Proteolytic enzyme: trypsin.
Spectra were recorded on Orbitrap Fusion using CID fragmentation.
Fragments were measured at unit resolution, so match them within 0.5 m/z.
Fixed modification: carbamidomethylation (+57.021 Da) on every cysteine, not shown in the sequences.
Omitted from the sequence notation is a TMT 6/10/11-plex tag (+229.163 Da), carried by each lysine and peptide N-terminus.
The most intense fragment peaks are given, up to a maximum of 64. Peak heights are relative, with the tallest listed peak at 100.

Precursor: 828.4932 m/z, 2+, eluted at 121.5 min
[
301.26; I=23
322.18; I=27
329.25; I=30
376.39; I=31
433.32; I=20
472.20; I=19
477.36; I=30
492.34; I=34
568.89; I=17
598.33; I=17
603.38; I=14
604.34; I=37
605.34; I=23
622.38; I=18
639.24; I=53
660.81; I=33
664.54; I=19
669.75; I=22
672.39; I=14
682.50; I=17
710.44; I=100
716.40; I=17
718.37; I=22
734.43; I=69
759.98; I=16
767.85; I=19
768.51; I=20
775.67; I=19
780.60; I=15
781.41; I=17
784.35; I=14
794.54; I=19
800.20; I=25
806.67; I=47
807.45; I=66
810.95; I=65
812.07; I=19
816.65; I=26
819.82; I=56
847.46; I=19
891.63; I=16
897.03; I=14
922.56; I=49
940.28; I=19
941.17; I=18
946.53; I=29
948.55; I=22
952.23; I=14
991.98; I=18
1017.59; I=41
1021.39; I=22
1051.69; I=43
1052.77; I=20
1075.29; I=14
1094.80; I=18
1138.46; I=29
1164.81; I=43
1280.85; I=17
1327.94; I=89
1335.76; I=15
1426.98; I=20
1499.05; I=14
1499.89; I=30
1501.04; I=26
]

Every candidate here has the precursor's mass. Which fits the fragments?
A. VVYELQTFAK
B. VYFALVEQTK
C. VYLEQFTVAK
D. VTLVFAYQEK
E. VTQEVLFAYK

Select B (VYFALVEQTK).

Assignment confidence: 99%
Marked peaks:
376.39: y(1)
477.36: y(2)
734.43: y(4)
946.53: y(6)
1017.59: y(7)
1164.81: y(8)
1327.94: y(9)
664.54: y(9)++
329.25: b(1)
492.34: b(2)
639.24: b(3)
710.44: b(4)
922.56: b(6)
1051.69: b(7)
1280.85: b(9)
716.40: y(4)-H2O
301.26: a(1)
682.50: a(4)
819.82: parent-H2O++
1052.77: b(7) isotope